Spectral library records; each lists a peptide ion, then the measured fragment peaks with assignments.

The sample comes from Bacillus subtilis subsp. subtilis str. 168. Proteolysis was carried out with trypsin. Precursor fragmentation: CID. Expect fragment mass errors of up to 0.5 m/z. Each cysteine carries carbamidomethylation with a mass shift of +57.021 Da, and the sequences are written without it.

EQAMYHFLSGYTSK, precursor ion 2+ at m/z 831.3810
```
822.60   999 p-H2O^2+
813.65   251
1039.51   210 y9
902.50   154 y8
1202.65   126 y10
703.08   120 y12^2+
642.36   110 y6
1040.58   107 y9 isotope
814.49   98
755.42   87 y7
823.43   78
1203.68   72 y10 isotope
903.55   67 y8 isotope
796.30   65
311.08   62 b3-H2O
758.23   62
742.36   58 b6-H2O
628.41   56
555.33   55 y5
1020.52   51 b8
778.79   48
1002.47   45 b8-H2O
804.69   44
760.34   42 b6
756.53   40 y7 isotope
954.83   39
1404.73   38 y12
889.31   35 b7-H2O
366.21   35
907.51   33 b7
1003.47   33
1405.78   31 y12 isotope
1333.80   31 y11
775.74   31
716.54   31
767.55   31
1021.61   31
442.27   30 b4-H2O
643.42   30 y6 isotope
1327.69   29 b11
```
Match confidence: 0.99

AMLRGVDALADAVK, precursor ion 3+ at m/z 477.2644
```
597.54   999
614.40   482 y12^2+
503.32   452 y5
554.68   452
467.71   256
432.36   226 y4
460.33   171
450.36   167
550.26   164
598.44   161
464.30   160 b9^2+
459.34   160
616.35   153 y6
207.05   144
639.76   140
814.46   133 b8
744.50   116
633.44   114 b13-H2O^2+
462.12   102
530.38   97
420.36   92
441.22   92
363.24   90 b7-H2O^2+
393.83   89
407.79   84 b8^2+
631.43   82
615.04   81
468.47   77
443.72   72
235.12   69
402.32   67
628.55   67 b6
743.47   66 b7
591.37   62
403.36   61
401.64   60 y8^2+
466.33   57
451.52   57
680.12   55 y13^2+
449.35   52
```
Match confidence: 0.99

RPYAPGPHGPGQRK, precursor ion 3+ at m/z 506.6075
```
464.17   999
642.43   343 y6 or b6
467.42   206 b9^2+ or y9^2+
438.86   199 y8^2+ or b8^2+
585.42   164 y5 or b5
424.95   140
458.44   138 b9-H2O^2+ or y9-H2O^2+
643.43   118
681.62   114 y13^2+
457.78   101
429.91   73
487.24   62
488.34   55
730.17   51
453.52   44
415.96   41
495.06   39
321.86   39
514.44   38
586.40   36
494.32   35
695.69   33
515.65   30
779.53   30 y7
489.38   28
500.74   27
625.39   26
461.70   25
624.37   25
608.50   25 b12^2+
682.52   22
666.15   22
468.30   21
500.07   20
417.06   18
470.41   18
425.90   17
739.52   16 b7
452.11   16
672.75   16
```
Match confidence: 0.99